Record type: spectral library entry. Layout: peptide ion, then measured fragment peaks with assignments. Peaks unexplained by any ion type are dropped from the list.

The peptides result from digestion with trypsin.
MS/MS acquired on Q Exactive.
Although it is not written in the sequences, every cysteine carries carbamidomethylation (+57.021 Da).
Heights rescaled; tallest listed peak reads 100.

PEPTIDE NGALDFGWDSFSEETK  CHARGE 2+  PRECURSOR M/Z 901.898
* 159.0914 : 9 Imm-W
* 172.0718 : 39 b2
* 215.1138 : 9 a3
* 226.0820 : 7 b3-NH3
* 229.1192 : 5 int(LD)
* 243.1089 : 100 b3
* 248.1608 : 9 y2
* 300.1581 : 7 int(ALD)
* 356.1939 : 7 b4
* 377.2039 : 7 y3
* 453.2071 : 7 b5-H2O
* 593.2759 : 20 y5
* 942.4017 : 18 y8
* 1128.4926 : 19 y9
* 1185.5063 : 41 y10
* 1332.5779 : 17 y11
* 1333.5868 : 19 y11 13C
* 1447.5914 : 29 y12
Posterior probability: 99%

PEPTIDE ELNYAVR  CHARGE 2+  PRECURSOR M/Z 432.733
* 158.0929 : 10 y1-NH3
* 171.1134 : 7 int(AV)
* 175.1193 : 63 y1
* 207.1130 : 7 int(YA-CO)
* 215.1395 : 75 a2
* 225.1235 : 23 b2-H2O
* 228.1343 : 3 int(LN)
* 235.1081 : 4 int(YA)
* 243.1339 : 13 b2
* 250.1195 : 16 int(NY-CO)
* 257.1617 : 15 y2-NH3
* 274.1874 : 43 y2
* 278.1137 : 7 int(NY)
* 328.1991 : 4 y3-NH3
* 339.1667 : 44 b3-H2O
* 345.2249 : 79 y3
* 349.1518 : 9 int(NYA)
* 508.2892 : 55 y4
* 605.3044 : 32 y5-NH3
* 622.3304 : 100 y5
Posterior probability: 98%

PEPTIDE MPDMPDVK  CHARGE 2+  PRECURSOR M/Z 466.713
* 70.0657 : 100 Imm-P
* 72.0814 : 47 Imm-V
* 84.0810 : 14 Imm-K-NH3
* 104.0530 : 64 Imm-M
* 129.1021 : 50 y1-H2O
* 130.0860 : 8 y1-NH3
* 147.1122 : 29 y1
* 201.1059 : 4 a2
* 246.1797 : 29 y2
* 312.1546 : 6 int(PDV)
* 344.1268 : 5 b3
* 401.1922 : 13 y7 2+
* 458.2607 : 13 y4
* 556.2044 : 7 int(PDMPD)
* 704.3286 : 5 y6
* 801.3840 : 14 y7
Posterior probability: 99%

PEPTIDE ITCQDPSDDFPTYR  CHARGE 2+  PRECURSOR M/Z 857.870
* 133.0426 : 16 Imm-C(cam)
* 175.1186 : 5 y1
* 215.1393 : 4 b2
* 244.0904 : 4 int(QD)
* 262.0862 : 6 int(TC)
* 289.0949 : 9 int(CQ)
* 357.1565 : 16 b3-H2O
* 404.1215 : 26 int(CQD)
* 536.2824 : 22 y4
* 683.3503 : 30 y5
* 798.3788 : 16 y6
* 1097.4883 : 100 y9
* 1212.5172 : 24 y10
Posterior probability: 99%